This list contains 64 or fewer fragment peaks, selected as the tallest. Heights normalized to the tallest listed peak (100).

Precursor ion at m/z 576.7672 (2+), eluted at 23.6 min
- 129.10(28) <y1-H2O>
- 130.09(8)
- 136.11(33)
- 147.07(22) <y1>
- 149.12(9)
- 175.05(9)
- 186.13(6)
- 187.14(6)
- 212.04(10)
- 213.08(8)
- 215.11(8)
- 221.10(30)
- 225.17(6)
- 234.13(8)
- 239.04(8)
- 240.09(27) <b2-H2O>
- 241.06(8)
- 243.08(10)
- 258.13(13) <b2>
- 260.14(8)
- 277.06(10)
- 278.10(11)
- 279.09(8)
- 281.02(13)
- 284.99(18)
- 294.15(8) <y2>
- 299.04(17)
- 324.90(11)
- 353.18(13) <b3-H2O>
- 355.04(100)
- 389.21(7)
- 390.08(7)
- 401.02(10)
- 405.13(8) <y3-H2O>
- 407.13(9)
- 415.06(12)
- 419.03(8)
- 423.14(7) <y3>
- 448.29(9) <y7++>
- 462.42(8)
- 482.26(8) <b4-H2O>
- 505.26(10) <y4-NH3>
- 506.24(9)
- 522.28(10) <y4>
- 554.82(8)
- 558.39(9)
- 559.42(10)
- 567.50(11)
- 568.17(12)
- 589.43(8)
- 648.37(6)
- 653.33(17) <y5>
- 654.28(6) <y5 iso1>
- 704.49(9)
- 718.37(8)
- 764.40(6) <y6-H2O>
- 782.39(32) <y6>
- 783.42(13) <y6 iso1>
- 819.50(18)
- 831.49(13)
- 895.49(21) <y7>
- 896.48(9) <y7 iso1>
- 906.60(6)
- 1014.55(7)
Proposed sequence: EQLEMVEM[Oxidation]K
Estimated confidence: fair
Other possibilities: EQLEM[Oxidation]VEMK (speculative)
These differ only in where the modification sits.

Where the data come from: The specimen is from Mus musculus. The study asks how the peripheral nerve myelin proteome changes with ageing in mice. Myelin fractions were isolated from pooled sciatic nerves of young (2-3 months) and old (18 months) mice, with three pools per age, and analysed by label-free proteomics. The sample: strain: C57BL/6J; material: sciatic nerve myelin fraction (pooled nerves); extract: myelin isolated by sucrose gradient ultracentrifugation. The peptides result from digestion with trypsin. MS/MS on Orbitrap Fusion Lumos, fragmentation by HCD. MS2 resolution: low (0.5 m/z tolerance).